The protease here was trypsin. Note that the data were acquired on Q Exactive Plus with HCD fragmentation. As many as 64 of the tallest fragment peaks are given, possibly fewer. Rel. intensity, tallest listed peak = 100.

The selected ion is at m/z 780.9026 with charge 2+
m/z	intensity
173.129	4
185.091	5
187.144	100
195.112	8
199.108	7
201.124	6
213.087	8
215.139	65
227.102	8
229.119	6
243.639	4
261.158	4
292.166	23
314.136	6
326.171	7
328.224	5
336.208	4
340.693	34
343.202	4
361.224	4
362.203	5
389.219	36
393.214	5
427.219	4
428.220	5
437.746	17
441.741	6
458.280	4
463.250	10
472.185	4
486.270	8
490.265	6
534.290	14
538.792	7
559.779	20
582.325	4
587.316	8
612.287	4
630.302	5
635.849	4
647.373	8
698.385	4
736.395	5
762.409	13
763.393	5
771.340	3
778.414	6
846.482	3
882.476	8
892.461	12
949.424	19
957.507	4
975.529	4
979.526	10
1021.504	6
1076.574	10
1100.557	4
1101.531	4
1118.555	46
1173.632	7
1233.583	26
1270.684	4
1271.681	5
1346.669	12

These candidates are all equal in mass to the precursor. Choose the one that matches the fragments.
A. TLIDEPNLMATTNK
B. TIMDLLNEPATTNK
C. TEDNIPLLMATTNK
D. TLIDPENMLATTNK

D, which is TLIDPENMLATTNK.

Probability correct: 99%
Labelled peaks:
* 185.09 = internal-DP-28
* 187.14 = a(2)
* 199.11 = internal-PE-28
* 201.12 = internal-ID-28
* 213.09 = internal-DP
* 215.14 = b(2)
* 227.10 = internal-PE
* 229.12 = internal-ID
* 261.16 = y(2)
* 326.17 = internal-IDP
* 328.22 = b(3)
* 362.20 = y(3)
* 463.25 = y(4)
* 472.19 = internal-PENM
* 534.29 = y(5)
* 559.78 = y(10)^2
* 647.37 = y(6)
* 778.41 = y(7)
* 892.46 = y(8)
* 1021.50 = y(9)
* 1100.56 = y(10)-18
* 1101.53 = y(10)-17
* 1118.56 = y(10)
* 1233.58 = y(11)
* 1346.67 = y(12)